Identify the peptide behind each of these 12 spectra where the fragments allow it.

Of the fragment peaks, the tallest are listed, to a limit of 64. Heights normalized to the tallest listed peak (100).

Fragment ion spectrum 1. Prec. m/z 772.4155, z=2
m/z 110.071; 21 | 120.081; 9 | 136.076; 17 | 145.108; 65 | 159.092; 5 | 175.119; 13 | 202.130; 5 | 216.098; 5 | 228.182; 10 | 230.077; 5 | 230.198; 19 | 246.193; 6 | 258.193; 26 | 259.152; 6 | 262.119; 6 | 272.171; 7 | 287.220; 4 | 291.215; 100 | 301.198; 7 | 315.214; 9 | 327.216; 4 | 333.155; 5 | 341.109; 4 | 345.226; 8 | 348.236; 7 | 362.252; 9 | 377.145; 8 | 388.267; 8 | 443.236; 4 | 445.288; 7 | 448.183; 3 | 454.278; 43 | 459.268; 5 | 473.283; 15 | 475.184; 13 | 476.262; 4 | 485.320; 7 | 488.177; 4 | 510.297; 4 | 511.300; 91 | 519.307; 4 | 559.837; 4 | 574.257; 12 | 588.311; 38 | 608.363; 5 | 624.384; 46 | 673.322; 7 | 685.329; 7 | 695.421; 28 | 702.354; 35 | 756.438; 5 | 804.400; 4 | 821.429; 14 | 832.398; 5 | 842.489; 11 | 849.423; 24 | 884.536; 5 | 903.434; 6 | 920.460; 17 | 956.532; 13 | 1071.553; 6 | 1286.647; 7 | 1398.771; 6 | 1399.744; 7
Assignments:
291.22 → y1 +K[iTRAQ4plex]
454.28 → y2 +Y
511.30 → y3 +G
624.38 → y4 +L
695.42 → y5 +A
842.49 → y6 +F
956.53 → y7 +N
1071.55 → y8 +N[Deamidated]
1286.65 → y10 +SQ
258.19 → b1 +[iTRAQ4plex]-L
345.23 → b2 +S
473.28 → b3 +Q
588.31 → b4 +N[Deamidated]
702.35 → b5 +N
849.42 → b6 +F
920.46 → b7 +A
327.22 → b2-H2O
685.33 → b5-NH3
832.40 → b6-NH3
903.43 → b7-NH3
230.20 → a1
445.29 → a3
821.43 → a6
216.10 → int SQ
230.08 → int N[Deamidated]N
262.12 → int NF
333.16 → int NFA
377.15 → int N[Deamidated]NF
448.18 → int N[Deamidated]NFA
120.08 → imm(F)
136.08 → imm(Y)
145.11 → cleaved tag
Candidates, best first:
  [iTRAQ4plex]-LSQN[Deamidated]NFALGYK[iTRAQ4plex]: fairly confident
Precursor error: -7.9 ppm; Neutral mass: 1542.816 Da

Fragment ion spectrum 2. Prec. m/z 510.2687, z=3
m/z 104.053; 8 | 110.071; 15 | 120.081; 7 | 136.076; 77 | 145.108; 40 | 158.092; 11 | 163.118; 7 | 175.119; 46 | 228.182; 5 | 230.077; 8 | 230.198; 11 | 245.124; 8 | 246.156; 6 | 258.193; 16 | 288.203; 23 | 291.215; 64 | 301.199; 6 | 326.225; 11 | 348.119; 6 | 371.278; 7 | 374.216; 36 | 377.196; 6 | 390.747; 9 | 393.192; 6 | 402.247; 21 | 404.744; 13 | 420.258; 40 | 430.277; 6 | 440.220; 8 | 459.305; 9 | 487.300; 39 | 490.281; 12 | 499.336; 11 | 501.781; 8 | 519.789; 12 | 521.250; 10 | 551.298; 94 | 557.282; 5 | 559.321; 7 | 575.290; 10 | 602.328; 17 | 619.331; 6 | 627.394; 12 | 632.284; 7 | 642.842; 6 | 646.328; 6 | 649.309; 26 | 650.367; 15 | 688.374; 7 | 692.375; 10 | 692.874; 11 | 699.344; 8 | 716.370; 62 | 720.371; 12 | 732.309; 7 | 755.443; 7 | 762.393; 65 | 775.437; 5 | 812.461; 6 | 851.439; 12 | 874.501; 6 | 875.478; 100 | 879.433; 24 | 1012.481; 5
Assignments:
291.22 → y1 +K[iTRAQ4plex]
420.26 → y2 +E
551.30 → y3 +M
650.37 → y4 +V
246.16 → b1 +[iTRAQ4plex]-T
374.22 → b2 +Q
487.30 → b3 +I
602.33 → b4 +N[Deamidated]
716.37 → b5 +N
879.43 → b6 +Y
402.25 → y2-H2O
699.34 → b5-NH3
459.31 → a3
688.37 → a5
851.44 → a6
230.08 → int N[Deamidated]N
104.05 → imm(M)
136.08 → imm(Y)
145.11 → cleaved tag
Candidates, best first:
  [iTRAQ4plex]-TQIN[Deamidated]NYVMEK[iTRAQ4plex]: fairly confident
Precursor error: -0.3 ppm; Neutral mass: 1527.784 Da

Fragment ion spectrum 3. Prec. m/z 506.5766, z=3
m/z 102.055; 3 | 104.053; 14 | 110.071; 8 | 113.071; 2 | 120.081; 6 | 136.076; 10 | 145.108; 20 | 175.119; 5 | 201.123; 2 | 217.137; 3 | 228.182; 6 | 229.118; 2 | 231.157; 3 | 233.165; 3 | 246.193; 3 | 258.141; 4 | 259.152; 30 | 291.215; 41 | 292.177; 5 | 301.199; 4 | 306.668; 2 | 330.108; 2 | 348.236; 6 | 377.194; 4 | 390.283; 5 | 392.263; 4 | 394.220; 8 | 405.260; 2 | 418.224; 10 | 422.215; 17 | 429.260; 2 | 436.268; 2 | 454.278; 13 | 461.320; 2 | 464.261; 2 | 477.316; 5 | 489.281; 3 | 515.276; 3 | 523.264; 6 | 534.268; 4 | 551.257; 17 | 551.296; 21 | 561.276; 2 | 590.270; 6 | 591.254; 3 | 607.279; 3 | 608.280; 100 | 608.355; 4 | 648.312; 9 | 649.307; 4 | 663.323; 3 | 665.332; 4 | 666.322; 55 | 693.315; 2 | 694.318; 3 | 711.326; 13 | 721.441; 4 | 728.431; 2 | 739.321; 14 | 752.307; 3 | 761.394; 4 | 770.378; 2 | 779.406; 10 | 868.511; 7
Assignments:
291.22 → y1 +K[iTRAQ4plex]
454.28 → y2 +Y
551.30 → y3 +N[Ammonia-loss]
666.32 → y4 +D
779.41 → y5 +I
259.15 → b1 +[iTRAQ4plex]-N
422.22 → b2 +Y
551.26 → b3 +E
608.28 → b4 +G
739.32 → b5 +M
436.27 → y2-H2O
534.27 → y3-NH3
648.31 → y4-H2O
761.39 → y5-H2O
590.27 → b4-H2O
591.25 → b4-NH3
231.16 → a1
394.22 → a2
523.26 → a3
711.33 → a5
201.12 → int ID-CO
229.12 → int ID
102.06 → imm(E)
104.05 → imm(M)
136.08 → imm(Y)
145.11 → cleaved tag
Candidates, best first:
  [iTRAQ4plex]-NYEGMIDN[Ammonia-loss]YK[iTRAQ4plex]: leaning
Neutral mass: 1516.708 Da

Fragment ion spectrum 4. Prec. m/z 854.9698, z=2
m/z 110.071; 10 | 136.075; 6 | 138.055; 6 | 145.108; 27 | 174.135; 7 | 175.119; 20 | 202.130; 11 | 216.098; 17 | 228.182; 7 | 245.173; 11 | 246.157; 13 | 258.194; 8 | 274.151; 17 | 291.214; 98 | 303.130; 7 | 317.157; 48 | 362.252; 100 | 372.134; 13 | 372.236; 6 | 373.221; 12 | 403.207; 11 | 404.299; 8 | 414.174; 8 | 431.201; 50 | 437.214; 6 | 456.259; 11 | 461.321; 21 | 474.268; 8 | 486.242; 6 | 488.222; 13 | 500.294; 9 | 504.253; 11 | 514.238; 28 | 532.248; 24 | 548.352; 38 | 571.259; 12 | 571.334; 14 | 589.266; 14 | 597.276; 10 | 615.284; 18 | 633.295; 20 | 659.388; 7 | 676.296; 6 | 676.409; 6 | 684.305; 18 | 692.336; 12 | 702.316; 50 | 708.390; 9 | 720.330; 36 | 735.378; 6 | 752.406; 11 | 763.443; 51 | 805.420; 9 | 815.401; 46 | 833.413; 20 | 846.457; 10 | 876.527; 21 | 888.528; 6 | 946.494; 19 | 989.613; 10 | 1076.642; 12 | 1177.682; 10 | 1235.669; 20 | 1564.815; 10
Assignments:
291.21 → y1 +K[iTRAQ4plex]
362.25 → y2 +A
461.32 → y3 +V
548.35 → y4 +S
676.41 → y5 +Q
763.44 → y6 +S
876.53 → y7 +L
989.61 → y8 +L
1076.64 → y9 +S
1177.68 → y10 +T
202.13 → b1 +[iTRAQ4plex]-G
317.16 → b2 +N[Deamidated]
431.20 → b3 +N
532.25 → b4 +T
633.30 → b5 +T
720.33 → b6 +S
833.41 → b7 +L
946.49 → b8 +L
659.39 → y5-NH3
414.17 → b3-NH3
514.24 → b4-H2O
615.28 → b5-H2O
702.32 → b6-H2O
815.40 → b7-H2O
174.14 → a1
403.21 → a3
504.25 → a4
692.34 → a6
805.42 → a7
846.46 → precursor-NH3 2+
216.10 → int NT
303.13 → int SQS
145.11 → cleaved tag
Candidates, best first:
  [iTRAQ4plex]-GN[Deamidated]NTTSLLSQSVAK[iTRAQ4plex]: confident
Precursor error: +0.2 ppm; Neutral mass: 1707.925 Da

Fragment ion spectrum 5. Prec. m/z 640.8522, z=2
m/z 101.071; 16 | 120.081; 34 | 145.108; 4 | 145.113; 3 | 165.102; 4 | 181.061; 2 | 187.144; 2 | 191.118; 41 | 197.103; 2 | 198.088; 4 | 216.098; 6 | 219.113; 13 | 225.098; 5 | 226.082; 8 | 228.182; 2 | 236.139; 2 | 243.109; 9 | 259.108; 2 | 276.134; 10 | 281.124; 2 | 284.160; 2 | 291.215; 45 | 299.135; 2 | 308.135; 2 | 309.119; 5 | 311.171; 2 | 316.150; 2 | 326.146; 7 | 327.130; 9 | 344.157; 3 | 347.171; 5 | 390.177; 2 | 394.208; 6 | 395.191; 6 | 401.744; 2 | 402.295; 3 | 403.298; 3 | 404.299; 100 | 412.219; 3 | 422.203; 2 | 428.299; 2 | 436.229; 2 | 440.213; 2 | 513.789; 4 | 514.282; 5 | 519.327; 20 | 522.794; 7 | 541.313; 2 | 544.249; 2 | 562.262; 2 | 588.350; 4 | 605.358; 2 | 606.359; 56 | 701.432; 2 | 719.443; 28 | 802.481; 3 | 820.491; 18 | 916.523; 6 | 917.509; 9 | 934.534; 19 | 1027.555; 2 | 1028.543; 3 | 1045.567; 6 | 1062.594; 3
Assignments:
291.22 → y1 +K[iTRAQ4plex]
404.30 → y2 +L
519.33 → y3 +D
606.36 → y4 +S
719.44 → y5 +L
820.49 → y6 +T
934.53 → y7 +N
1062.59 → y8 +Q
219.11 → b2 +AF
347.17 → b3 +Q
562.26 → b5 +NT
588.35 → y4-H2O
701.43 → y5-H2O
802.48 → y6-H2O
401.74 → y6-H2O 2+
916.52 → y7-H2O
917.51 → y7-NH3
1045.57 → y8-NH3
522.79 → y8-H2O 2+
544.25 → b5-H2O
191.12 → a2
198.09 → int NT-H2O
216.10 → int NT
243.11 → int QN
276.13 → int FQ
316.15 → int LSD
326.15 → int QNT-H2O
344.16 → int QNT
390.18 → int FQN
101.07 → imm(Q)
120.08 → imm(F)
145.11 → cleaved tag
Candidates, best first:
  AFQNTLSDLK[iTRAQ4plex]: confident
Precursor error: +0.3 ppm; Neutral mass: 1279.690 Da

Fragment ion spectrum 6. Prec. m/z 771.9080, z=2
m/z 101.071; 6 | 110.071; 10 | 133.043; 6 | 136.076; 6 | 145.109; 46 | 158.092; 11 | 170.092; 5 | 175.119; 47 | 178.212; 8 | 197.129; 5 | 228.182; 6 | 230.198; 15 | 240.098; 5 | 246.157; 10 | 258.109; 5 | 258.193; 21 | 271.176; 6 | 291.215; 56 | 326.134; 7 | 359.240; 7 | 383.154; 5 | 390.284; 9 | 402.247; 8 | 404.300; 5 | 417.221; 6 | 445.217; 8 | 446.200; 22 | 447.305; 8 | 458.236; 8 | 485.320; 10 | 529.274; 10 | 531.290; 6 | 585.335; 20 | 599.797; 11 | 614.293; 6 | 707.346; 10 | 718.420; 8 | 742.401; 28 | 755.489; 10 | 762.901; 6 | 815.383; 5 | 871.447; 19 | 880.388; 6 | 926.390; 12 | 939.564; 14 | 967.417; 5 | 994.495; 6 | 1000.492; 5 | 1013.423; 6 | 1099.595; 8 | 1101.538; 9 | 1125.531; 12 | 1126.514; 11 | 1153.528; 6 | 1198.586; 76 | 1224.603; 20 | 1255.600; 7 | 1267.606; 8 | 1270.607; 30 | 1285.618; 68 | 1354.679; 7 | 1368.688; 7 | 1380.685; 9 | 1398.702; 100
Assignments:
291.22 → y1 +K[iTRAQ4plex]
390.28 → y2 +V
871.45 → y6
1000.49 → y7 +E
1101.54 → y8 +T
1198.59 → y9 +P
599.80 → y9 2+
1285.62 → y10 +S
258.19 → b1 +[iTRAQ4plex]-L
1153.53 → b9
1267.61 → y10-H2O
230.20 → a1
1125.53 → a9
762.90 → precursor-H2O 2+
101.07 → imm(Q)
145.11 → cleaved tag
Candidates, best first:
  [iTRAQ4plex]-LSPTEEAQMVK[iTRAQ4plex] + a sodium ion in place of a proton (+21.982 Da) (site open): fairly confident
Neutral mass: 1541.801 Da

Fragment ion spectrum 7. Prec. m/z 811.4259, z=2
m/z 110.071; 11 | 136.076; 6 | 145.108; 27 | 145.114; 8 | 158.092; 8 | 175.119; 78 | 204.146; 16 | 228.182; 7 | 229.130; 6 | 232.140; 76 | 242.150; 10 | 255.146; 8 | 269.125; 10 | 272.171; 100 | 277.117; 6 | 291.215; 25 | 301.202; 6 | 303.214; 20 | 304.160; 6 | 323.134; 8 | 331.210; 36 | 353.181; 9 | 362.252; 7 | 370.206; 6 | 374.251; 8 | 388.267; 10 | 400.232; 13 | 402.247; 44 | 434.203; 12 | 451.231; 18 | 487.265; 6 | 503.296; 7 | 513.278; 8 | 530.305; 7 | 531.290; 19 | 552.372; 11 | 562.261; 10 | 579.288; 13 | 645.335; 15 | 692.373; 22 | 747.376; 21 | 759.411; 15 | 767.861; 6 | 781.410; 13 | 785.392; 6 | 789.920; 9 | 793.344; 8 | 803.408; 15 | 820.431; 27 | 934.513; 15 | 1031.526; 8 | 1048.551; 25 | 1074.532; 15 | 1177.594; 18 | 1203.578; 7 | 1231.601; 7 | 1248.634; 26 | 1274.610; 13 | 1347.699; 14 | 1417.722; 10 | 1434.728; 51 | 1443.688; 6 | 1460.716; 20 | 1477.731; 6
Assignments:
175.12 → y1 +R
304.16 → y2 +E
451.23 → y3 +F
579.29 → y4 +Q
692.37 → y5 +L
820.43 → y6 +Q
232.14 → b1 +[iTRAQ4plex]-S
331.21 → b2 +V
402.25 → b3 +A
531.29 → b4 +E
158.09 → y1-NH3
434.20 → y3-NH3
562.26 → y4-NH3
803.41 → y6-NH3
1074.53 → y8-NH3
1203.58 → y9-NH3
1274.61 → y10-NH3
513.28 → b4-H2O
785.39 → b6-NH3
204.15 → a1
303.21 → a2
374.25 → a3
503.30 → a4
242.15 → int QL
277.12 → int FE
370.21 → int QLQ
145.11 → cleaved tag
Candidates, best first:
  [iTRAQ4plex]-SVAEN[Deamidated]RQLQFER: leaning
  [iTRAQ4plex]-SVAENRQ[Deamidated]LQFER: doubtful
Neutral mass: 1620.837 Da

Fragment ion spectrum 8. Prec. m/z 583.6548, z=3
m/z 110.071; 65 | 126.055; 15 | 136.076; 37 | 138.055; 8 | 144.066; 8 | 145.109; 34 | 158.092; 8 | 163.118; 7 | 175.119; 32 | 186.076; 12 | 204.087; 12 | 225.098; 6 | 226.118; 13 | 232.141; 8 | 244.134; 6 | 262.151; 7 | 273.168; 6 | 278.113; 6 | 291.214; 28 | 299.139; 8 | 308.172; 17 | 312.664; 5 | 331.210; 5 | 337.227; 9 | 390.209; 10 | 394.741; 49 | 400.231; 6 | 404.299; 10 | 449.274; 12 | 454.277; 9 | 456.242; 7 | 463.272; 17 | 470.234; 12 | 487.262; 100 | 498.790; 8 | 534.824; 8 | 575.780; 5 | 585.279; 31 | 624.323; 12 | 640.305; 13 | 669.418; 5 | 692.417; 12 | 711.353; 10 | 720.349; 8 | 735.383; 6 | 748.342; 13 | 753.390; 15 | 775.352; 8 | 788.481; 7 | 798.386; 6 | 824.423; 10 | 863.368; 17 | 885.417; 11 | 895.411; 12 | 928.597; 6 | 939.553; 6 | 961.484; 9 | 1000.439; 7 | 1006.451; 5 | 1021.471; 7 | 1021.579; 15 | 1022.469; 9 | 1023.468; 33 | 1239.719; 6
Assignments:
175.12 → y1 +R
390.21 → y3 +TN
640.31 → y5 +SY
753.39 → y6 +I
824.42 → y7 +A
961.48 → y8 +H
337.23 → b3 2+ +[iTRAQ4plex]-K[iTRAQ4plex]IE[Methyl]
788.48 → b4 +D
394.74 → b4 2+
463.27 → b5 2+ +H
498.79 → b6 2+ +A
158.09 → y1-NH3
735.38 → y6-H2O
110.07 → imm(H)
136.08 → imm(Y)
145.11 → cleaved tag
Candidates, best first:
  [iTRAQ4plex]-K[iTRAQ4plex]IE[Methyl]DHAISYTNR: leaning
  [iTRAQ4plex]-K[iTRAQ4plex]IED[Methyl]HAISYTNR: doubtful
Neutral mass: 1747.943 Da

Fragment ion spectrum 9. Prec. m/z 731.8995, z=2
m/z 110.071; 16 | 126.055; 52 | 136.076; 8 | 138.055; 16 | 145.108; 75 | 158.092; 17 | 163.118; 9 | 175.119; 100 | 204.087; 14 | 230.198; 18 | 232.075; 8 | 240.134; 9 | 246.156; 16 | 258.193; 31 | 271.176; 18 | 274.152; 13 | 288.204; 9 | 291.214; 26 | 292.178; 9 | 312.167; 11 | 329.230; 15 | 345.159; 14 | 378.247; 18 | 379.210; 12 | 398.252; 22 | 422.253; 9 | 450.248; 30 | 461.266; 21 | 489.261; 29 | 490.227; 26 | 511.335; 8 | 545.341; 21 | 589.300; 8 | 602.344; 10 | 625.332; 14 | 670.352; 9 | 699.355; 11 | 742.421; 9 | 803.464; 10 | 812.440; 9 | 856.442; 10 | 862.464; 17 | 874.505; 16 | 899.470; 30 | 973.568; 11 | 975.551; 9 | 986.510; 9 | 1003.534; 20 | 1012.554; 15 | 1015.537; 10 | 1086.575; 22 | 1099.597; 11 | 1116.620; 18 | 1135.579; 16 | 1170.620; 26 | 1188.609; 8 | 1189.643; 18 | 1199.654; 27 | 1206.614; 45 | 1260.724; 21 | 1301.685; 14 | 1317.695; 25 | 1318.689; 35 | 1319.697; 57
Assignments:
175.12 → y1 +R
699.36 → y7
812.44 → y8 +L
899.47 → y9 +S
1012.55 → y10 +I
1170.62 → y12 +SA
292.18 → b1 +[iTRAQ4plex]-F
379.21 → b2 +S
450.25 → b3 +A
158.09 → y1-NH3
312.17 → y3-NH3
422.25 → a3
145.11 → cleaved tag
Candidates, best first:
  [iTRAQ4plex]-FSAISLGQGQGPR isolated at M+1: confident
Neutral mass: 1461.784 Da (M+1 peak)

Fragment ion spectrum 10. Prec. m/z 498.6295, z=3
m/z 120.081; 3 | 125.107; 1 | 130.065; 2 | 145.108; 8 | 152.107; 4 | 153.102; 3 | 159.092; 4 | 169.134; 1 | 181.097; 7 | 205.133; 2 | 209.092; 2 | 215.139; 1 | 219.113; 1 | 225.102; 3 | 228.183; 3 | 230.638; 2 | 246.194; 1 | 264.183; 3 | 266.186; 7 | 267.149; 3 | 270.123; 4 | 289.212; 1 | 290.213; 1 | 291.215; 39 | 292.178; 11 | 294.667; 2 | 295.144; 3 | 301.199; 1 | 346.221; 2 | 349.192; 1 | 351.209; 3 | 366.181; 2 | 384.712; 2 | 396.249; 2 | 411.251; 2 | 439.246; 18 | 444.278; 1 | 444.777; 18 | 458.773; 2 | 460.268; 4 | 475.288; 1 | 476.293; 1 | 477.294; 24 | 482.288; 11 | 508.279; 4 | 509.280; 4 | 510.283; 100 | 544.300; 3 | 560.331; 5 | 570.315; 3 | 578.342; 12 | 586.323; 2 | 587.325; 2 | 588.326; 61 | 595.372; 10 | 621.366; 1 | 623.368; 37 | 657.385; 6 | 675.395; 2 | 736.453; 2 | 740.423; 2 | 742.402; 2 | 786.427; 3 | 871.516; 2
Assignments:
291.22 → y1 +K[iTRAQ4plex]
477.29 → y2 +W
578.34 → y3 +T
675.40 → y4 +P
871.52 → y6 +LT[Dehydrated]
292.18 → b1 +[iTRAQ4plex]-F
439.25 → b2 +F
510.28 → b3 +A
623.37 → b4 +L
736.45 → b5 +L
460.27 → y2-NH3
230.64 → y2-NH3 2+
560.33 → y3-H2O
657.39 → y4-H2O
740.42 → y5-H2O
264.18 → a1
411.25 → a2
482.29 → a3
595.37 → a4
153.10 → int T[Dehydrated]P-CO
181.10 → int T[Dehydrated]P
219.11 → int FA
120.08 → imm(F)
159.09 → imm(W)
145.11 → cleaved tag
Candidates, best first:
  [iTRAQ4plex]-FFALLT[Dehydrated]PTWK[iTRAQ4plex]: fairly confident
Precursor error: -1.3 ppm; Neutral mass: 1492.867 Da

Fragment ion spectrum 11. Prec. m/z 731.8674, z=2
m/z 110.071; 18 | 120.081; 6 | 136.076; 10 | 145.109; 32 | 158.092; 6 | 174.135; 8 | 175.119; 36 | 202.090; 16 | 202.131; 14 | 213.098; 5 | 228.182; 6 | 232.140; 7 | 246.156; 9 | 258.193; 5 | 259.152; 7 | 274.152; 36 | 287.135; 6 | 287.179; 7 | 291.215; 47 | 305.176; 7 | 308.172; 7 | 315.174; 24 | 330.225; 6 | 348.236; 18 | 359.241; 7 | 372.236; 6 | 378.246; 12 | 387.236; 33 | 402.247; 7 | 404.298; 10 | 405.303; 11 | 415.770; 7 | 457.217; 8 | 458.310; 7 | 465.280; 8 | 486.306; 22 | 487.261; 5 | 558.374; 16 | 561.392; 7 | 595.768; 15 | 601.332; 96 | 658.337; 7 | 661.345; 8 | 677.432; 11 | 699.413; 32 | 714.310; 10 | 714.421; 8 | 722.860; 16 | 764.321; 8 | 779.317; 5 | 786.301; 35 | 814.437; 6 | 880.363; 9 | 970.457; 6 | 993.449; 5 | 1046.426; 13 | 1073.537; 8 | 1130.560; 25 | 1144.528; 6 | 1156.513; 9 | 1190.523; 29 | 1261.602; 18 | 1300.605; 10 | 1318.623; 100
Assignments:
291.22 → y1 +K[iTRAQ4plex]
378.25 → y2 +S
465.28 → y3 +S
677.43 → y5 +LV
814.44 → y6 +D[Cation:Na]
1073.54 → y9 +GAM
1130.56 → y10 +G
1261.60 → y11 +M
202.13 → b1 +[iTRAQ4plex]-G
786.30 → b7
174.14 → a1
305.18 → a2
722.86 → precursor-H2O 2+
145.11 → cleaved tag
Candidates, best first:
  [iTRAQ4plex]-GMGGAMDLVSSK[iTRAQ4plex] plus a sodium ion in place of a proton (+21.982 Da), site not determined: fairly confident
Neutral mass: 1461.720 Da

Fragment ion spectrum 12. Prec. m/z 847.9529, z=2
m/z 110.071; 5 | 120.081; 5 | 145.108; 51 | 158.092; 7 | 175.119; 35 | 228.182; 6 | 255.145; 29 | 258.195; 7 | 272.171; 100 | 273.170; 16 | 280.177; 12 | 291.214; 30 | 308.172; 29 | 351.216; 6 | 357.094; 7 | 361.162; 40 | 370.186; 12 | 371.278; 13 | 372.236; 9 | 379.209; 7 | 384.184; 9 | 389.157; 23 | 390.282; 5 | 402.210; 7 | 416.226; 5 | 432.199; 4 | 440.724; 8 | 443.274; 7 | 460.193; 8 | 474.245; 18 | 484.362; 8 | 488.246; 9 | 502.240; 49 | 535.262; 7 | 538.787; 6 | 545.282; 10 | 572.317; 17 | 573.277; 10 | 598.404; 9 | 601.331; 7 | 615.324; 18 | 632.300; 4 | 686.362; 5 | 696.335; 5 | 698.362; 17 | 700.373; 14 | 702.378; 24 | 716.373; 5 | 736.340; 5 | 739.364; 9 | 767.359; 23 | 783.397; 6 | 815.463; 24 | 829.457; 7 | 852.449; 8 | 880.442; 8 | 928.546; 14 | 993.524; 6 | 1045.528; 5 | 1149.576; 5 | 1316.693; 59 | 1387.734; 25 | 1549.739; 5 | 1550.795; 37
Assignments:
175.12 → y1 +R
272.17 → y2 +P
488.25 → y4 +SE
601.33 → y5 +L
702.38 → y6 +T
815.46 → y7 +I
928.55 → y8 +L
1316.69 → y12
1387.73 → y13 +A
308.17 → b1 +[iTRAQ4plex]-Y
379.21 → b2 +A
573.28 → b4 +PD[Dehydrated]
767.36 → b6 +GH
880.44 → b7 +L
440.72 → b7 2+
993.52 → b8 +I
158.09 → y1-NH3
255.15 → y2-NH3
384.18 → y3-NH3
538.79 → b9-H2O 2+
280.18 → a1
351.22 → a2
545.28 → a4
739.36 → a6
852.45 → a7
389.16 → int PD[Dehydrated]GH
502.24 → int PD[Dehydrated]GHL
615.32 → int PD[Dehydrated]GHLI
110.07 → imm(H)
145.11 → cleaved tag
Candidates, best first:
  [iTRAQ4plex]-YAPD[Dehydrated]GHLITLSEPR: fairly confident
Precursor error: +0.2 ppm; Neutral mass: 1693.891 Da

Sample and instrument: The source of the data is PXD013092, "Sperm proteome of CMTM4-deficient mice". The sample under study is from Mus musculus. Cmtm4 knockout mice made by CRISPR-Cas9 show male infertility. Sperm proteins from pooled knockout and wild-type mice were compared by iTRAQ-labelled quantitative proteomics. Conditions of this sample: material: sperm; itraq mix: Cmtm4 knockout and wild type. The peptides come from proteins digested with trypsin. Instrument = Q Exactive.